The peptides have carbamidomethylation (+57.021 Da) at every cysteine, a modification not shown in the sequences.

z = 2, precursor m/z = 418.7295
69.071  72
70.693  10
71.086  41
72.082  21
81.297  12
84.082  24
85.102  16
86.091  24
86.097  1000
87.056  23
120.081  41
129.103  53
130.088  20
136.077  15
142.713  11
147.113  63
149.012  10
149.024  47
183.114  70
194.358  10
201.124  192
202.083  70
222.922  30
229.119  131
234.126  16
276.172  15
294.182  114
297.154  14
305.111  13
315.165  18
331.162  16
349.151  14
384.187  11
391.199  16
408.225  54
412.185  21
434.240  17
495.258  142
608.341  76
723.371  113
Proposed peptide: IDISNFK, weak or LDISNFK, weak
Leucine and isoleucine cannot be told apart here.
Peaks accounted for (best match): 86.097: imm(L/I), 201.124: a_2, 495.258: y_4, 229.119: b_2, 294.182: y_2, 723.371: y_6, 608.341: y_5, 202.083: int SN, 147.113: y_1, 408.225: y_3, 129.103: y_1-H2O, 120.081: imm(F), 84.082: imm(K-NH3), 87.056: imm(N), 130.088: y_1-NH3, 315.165: int ISN, 391.199: y_3-NH3, 276.172: y_2-H2O, 297.154: int ISN-H2O, 349.151: int SNF

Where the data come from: Sample: Sordaria macrospora. The sample: genotype: wild type; medium: SWG medium. Cleaved with trypsin. Data were collected with HCD fragmentation on Q Exactive HF.